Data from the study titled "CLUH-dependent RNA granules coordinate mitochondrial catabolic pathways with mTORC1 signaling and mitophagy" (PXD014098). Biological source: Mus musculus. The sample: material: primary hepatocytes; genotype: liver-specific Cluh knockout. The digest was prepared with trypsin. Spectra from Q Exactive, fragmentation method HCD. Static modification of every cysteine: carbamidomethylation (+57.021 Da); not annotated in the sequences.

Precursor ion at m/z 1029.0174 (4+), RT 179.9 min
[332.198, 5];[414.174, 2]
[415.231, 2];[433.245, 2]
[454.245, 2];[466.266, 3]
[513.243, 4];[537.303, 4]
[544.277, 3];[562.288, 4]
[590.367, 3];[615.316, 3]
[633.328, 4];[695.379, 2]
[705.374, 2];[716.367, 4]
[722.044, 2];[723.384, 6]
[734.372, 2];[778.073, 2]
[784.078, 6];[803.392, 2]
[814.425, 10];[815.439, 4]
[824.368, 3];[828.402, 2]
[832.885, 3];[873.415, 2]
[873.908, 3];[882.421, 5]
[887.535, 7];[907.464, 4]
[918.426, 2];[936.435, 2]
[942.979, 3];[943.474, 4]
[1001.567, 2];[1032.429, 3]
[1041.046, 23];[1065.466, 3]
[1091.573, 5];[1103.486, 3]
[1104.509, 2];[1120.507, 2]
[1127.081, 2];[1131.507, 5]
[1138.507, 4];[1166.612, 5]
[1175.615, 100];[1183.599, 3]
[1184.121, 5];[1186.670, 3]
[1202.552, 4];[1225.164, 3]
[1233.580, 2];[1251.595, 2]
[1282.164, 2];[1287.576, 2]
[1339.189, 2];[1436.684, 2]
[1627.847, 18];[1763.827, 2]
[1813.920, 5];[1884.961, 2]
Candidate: LFATEATSDW[Oxidation]LNANNVPATPVAWPSQEGQNPSLSSIRK
How sure: strong, 90%
Bond coverage: 22 of 37
Protein: Carbamoyl-phosphate synthase [ammonia], mitochondrial (Cps1, Q8C196)
Residues: 1388-1425
Protein's organism: Mus musculus
Precursor neutral mass: 4112.040 Da
Peak labels: 590.37 is y5 | 887.54 is y8 +PSL | 1001.57 is y9 +N | 1186.67 is y11 +GQ | 1627.85 is y15 | 814.43 is y15^2+ | 1813.92 is y16 +W | 907.46 is y16^2+ | 1884.96 is y17 +A | 942.98 is y17^2+ | 1041.05 is y19^2+ +PV | 1091.57 is y20^2+ +T | 1127.08 is y21^2+ +A | 1175.62 is y22^2+ +P | 784.08 is y22^3+ | 1225.16 is y23^2+ +V | 1282.16 is y24^2+ +N | 1339.19 is y25^2+ +N | 332.20 is b3 +LFA | 433.25 is b4 +T | 562.29 is b5 +E | 633.33 is b6 +A | 734.37 is b7 +T | 936.44 is b9 +SD | 1138.51 is b10 +W[Oxidation] | 1251.60 is b11 +L | 1436.68 is b13 +NA | 1763.83 is b16 +NNV | 1166.61 is y22-18^2+ | 415.23 is b4-18 | 544.28 is b5-18 | 615.32 is b6-18 | 716.37 is b7-18 | 803.39 is b8-18 | 918.43 is b9-18 | 1120.51 is b10-18 | 1233.58 is b11-18 | 414.17 is internal NANN | 454.25 is internal PVAW | 466.27 is internal PATPV | 537.30 is internal PATPVA | 943.47 is y17^2+ iso1